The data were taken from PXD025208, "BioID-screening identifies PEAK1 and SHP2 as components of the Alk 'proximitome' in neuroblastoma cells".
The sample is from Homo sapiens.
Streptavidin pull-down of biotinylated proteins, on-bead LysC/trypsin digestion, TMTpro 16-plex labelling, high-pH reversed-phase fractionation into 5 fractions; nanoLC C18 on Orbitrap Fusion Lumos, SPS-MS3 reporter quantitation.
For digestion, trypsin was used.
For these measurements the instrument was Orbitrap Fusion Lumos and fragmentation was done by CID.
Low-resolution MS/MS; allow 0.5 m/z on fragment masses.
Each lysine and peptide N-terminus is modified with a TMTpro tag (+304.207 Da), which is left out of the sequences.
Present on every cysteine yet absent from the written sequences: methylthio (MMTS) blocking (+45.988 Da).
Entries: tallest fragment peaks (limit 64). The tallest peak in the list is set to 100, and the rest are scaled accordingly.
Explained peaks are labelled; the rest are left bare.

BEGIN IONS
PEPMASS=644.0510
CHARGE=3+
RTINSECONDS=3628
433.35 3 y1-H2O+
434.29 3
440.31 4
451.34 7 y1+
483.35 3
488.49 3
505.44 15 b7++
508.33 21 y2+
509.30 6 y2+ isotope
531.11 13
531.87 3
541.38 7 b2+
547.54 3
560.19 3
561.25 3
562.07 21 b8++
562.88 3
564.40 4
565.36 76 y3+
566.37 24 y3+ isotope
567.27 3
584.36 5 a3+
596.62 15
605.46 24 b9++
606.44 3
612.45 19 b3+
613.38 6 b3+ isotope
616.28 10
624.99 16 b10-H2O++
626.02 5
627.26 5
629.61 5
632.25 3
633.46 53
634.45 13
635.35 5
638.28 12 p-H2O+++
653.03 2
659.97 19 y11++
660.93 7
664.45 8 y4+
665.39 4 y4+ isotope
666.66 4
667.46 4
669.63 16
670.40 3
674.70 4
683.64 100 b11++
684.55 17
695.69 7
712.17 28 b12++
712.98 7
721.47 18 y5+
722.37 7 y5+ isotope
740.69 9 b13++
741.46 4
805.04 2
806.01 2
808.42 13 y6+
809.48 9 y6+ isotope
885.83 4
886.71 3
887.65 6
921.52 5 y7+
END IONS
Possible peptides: {"VHAP(+15.99)GLNLSGVGGK": 0.65}